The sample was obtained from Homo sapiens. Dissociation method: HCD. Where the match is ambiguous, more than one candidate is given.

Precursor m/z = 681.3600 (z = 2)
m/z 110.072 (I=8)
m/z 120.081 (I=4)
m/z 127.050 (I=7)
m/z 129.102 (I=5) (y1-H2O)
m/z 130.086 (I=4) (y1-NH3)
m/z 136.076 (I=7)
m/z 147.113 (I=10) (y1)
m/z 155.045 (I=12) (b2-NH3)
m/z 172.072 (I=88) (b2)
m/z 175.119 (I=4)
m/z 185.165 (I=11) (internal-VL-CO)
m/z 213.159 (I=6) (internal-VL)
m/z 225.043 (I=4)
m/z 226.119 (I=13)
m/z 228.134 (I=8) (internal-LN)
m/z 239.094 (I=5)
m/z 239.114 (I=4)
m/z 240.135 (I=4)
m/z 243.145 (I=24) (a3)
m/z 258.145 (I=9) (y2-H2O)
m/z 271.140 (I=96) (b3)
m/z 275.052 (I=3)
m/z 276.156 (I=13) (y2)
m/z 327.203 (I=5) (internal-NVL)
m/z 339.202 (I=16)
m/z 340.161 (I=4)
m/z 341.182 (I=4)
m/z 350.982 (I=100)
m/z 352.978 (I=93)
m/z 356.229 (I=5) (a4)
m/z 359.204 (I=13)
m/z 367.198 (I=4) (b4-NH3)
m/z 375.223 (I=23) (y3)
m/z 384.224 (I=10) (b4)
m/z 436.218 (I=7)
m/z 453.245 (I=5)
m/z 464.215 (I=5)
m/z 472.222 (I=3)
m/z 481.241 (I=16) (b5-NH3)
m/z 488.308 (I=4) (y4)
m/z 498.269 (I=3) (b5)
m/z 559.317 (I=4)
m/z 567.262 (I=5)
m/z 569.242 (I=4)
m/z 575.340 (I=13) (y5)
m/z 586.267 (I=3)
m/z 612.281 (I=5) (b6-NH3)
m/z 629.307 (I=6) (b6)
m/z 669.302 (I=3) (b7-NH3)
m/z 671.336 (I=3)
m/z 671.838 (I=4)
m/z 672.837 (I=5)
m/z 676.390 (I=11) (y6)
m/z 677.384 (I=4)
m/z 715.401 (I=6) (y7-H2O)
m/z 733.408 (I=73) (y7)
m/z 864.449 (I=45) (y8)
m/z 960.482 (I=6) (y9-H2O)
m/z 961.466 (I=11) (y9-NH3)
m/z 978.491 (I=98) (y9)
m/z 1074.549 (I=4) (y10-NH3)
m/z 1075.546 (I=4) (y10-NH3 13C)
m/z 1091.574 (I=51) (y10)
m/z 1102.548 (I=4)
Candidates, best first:
1. GNVLNMGTSIVEK (high)
Modifications: none | Molecular formula: C57H100N16O20S | Calculated monoisotopic mass: 1360.7021 Da | Explained intensity: 67% | Bond coverage: 11 of 12 | From protein: Beta,beta-carotene 15,15'-dioxygenase (BCO1, Q9HAY6) | Residues: 179-191 | Species: Homo sapiens | Order not fixed by the main ion series: G1-N2